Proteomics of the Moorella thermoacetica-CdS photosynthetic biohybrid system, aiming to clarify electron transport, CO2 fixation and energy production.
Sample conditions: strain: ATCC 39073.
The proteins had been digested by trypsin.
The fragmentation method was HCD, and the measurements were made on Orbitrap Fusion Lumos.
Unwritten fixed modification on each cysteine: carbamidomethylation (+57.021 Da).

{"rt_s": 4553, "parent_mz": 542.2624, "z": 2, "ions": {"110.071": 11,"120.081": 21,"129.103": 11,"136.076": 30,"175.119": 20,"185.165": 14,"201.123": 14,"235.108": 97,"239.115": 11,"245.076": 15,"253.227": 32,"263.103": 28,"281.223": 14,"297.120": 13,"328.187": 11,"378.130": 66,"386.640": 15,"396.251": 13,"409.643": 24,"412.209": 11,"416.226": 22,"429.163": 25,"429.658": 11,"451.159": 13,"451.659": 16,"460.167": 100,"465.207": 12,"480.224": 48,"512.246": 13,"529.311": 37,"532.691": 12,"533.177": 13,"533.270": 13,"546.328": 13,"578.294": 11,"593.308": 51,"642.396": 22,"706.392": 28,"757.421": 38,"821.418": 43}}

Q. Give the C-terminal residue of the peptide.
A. The residue is arginine (R).

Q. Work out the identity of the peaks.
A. y1 (175.119), y4 (480.224), y5 (593.308), y6 (706.392), y7 (821.418), b2 (263.103), b3 (378.130), y4-CH4SO (416.226), y5-CH4SO (529.311), y6-CH4SO (642.396), y7-CH4SO (757.421), a2 (235.108), imm. F (120.081)

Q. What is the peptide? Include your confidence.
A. DFDLLTM[+15.9949]GR
Posterior probability: 0.99
Also possible: nothing close

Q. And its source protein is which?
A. Cobyrinic acid a,c-diamide synthase (Moth_1199, Q2RJ76), residues 93 to 101 (not unique: other genes encoding it, 2).

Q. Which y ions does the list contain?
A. y1, y4, y5, y6 and y7.

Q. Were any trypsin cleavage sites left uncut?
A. Missed sites: 0.

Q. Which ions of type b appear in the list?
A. b2 and b3.